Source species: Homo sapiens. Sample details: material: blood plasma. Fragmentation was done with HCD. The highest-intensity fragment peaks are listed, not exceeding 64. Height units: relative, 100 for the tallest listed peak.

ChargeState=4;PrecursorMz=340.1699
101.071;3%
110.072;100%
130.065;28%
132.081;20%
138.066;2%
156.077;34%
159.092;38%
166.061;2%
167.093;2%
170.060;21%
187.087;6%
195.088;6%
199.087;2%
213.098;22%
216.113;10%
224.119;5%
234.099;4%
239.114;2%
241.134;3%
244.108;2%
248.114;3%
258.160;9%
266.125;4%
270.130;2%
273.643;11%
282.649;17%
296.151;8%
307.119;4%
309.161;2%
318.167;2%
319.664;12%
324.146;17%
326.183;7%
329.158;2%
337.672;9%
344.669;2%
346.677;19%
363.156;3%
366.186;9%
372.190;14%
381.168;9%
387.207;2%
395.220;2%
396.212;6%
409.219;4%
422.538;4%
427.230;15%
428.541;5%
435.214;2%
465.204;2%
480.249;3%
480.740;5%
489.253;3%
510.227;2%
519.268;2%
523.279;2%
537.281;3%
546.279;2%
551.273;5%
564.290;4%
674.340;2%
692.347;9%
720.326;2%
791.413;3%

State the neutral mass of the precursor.
Evaluating 4 × (m/z − 1.00728) gives 1356.650 Da.

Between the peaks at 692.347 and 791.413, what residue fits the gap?
The observed gap, 99.066, agrees with the residue mass of valine (V), 99.068.

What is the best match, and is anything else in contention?
GWHWVGAHTLGH 0.99

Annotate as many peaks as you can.
110.07: immonium H; 159.09: immonium W; 156.08: y1+; 213.10: y2+; 346.68: y7++; 324.15: internal WH; 282.65: y5++; 427.23: y4+; 372.19: y10+++; 273.64: y5-H2O++; 216.11: a2+; 337.67: y7-H2O++; 692.35: y7+; 381.17: b3+; 296.15: internal WH-CO; 326.18: y3+; 396.21: y8++; 195.09: y2-H2O+; 266.13: internal GAH; 564.29: y5+; 409.22: y4-H2O+; 489.25: y9++; 791.41: y8+; 363.16: b3-H2O+; 480.25: y9-H2O++; 309.16: y6-H2O++; 239.11: internal HT; 387.21: y8-H2O++; 244.11: b2+; 318.17: y6++; 138.07: y1-H2O+; 546.28: y5-H2O+; 510.23: internal WHW; 674.34: y7-H2O+